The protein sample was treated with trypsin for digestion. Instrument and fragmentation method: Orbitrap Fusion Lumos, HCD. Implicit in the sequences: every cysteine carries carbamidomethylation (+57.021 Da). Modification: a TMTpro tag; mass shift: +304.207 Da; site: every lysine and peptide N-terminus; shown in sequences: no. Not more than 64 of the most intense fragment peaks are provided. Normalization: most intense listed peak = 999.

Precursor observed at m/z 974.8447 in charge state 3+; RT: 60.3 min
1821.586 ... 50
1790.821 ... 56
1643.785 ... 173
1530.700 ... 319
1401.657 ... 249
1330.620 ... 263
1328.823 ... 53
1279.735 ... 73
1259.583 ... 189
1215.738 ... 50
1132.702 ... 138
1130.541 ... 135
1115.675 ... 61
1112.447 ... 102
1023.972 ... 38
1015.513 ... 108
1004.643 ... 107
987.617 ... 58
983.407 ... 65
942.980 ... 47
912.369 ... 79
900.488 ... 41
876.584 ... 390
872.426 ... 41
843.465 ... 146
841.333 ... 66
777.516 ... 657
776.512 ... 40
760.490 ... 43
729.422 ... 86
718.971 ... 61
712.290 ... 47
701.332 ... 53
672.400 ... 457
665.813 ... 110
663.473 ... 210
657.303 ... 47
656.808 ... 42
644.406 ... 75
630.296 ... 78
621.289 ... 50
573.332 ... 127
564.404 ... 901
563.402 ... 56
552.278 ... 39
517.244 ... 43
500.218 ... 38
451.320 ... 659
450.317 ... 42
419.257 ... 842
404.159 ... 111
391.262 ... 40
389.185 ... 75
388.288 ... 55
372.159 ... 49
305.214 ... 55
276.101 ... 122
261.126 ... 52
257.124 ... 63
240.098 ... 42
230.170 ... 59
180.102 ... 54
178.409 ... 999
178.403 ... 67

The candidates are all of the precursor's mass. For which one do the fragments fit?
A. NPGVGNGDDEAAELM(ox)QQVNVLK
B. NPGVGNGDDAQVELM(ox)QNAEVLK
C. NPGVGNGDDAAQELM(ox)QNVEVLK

Result: A, NPGVGNGDDEAAELM(ox)QQVNVLK.

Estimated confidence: 99%
Annotation: internal QQ = 257.124; internal LM(ox) = 261.126; internal M(ox)Q = 276.101; intact tag = 305.214; internal LM(ox)Q = 389.185; a1+ = 391.262; internal M(ox)QQ = 404.159; b1+ = 419.257; y1+ = 451.320; internal LM(ox)QQ = 517.244; y2+ = 564.404; b3+ = 573.332; a4+ = 644.406; y3+ = 663.473; b4+ = 672.400; b5+ = 729.422; y4-NH3+ = 760.490; y4+ = 777.516; b6+ = 843.465; y5+ = 876.584; b7+ = 900.488; y6-NH3+ = 987.617; y6+ = 1004.643; b8+ = 1015.513; y7-NH3+ = 1115.675; b9+ = 1130.541; y7+ = 1132.702; y8-CH4SO+ = 1215.738; b10+ = 1259.583; y8+ = 1279.735; y9-CH4SO+ = 1328.823; b11+ = 1330.620; b12+ = 1401.657; b13+ = 1530.700; b14+ = 1643.785; b15+ = 1790.821